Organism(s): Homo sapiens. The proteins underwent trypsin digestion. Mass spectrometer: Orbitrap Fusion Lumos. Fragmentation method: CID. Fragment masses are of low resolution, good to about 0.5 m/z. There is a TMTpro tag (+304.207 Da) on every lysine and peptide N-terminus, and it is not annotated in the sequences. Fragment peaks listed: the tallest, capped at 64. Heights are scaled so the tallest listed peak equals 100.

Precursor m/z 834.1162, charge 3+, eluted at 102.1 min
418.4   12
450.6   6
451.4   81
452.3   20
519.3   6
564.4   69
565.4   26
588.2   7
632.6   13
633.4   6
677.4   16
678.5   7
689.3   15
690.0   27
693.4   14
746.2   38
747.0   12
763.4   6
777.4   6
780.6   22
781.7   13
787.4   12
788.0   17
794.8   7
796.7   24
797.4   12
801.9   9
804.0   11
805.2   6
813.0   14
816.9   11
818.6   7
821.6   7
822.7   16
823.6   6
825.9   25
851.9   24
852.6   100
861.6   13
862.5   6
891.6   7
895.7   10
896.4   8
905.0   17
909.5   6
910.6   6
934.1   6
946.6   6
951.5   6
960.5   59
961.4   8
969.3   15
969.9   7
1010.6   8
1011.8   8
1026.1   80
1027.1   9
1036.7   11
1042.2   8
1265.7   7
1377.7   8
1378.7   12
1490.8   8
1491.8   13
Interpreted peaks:
m/z 451.4: y_1
m/z 564.4: y_2
m/z 693.4: y_3
m/z 780.6: y_4
m/z 909.5: y_5
m/z 1010.6: y_6
m/z 1042.2: y_16++
m/z 418.4: b_1
m/z 519.3: b_2
m/z 677.4: b_4
m/z 1377.7: b_10
m/z 689.3: b_10++
m/z 1490.8: b_11
m/z 746.2: b_11++
m/z 796.7: b_12++
m/z 969.3: b_15++
m/z 891.6: y_5-H2O
m/z 797.4: y_11-H2O++
m/z 787.4: b_12-H2O++
m/z 851.9: b_13-H2O++
m/z 895.7: b_14-H2O++
m/z 452.3: y_1 isotope
m/z 565.4: y_2 isotope
m/z 678.5: b_4 isotope
m/z 781.7: y_4 isotope
Matches: {"ITSAPDMEDILTESEIK": "99%"}
Elemental formula: C96[13C]14H184N20[15N]4O38S; Monoisotopic mass: 2499.3275 Da; Precursor mass error: -0.3 ppm; Bonds covered: 10 of 16; Precursor neutral mass: 2499.327 Da; Order not shown by the fragments: S3-A4, P5-I10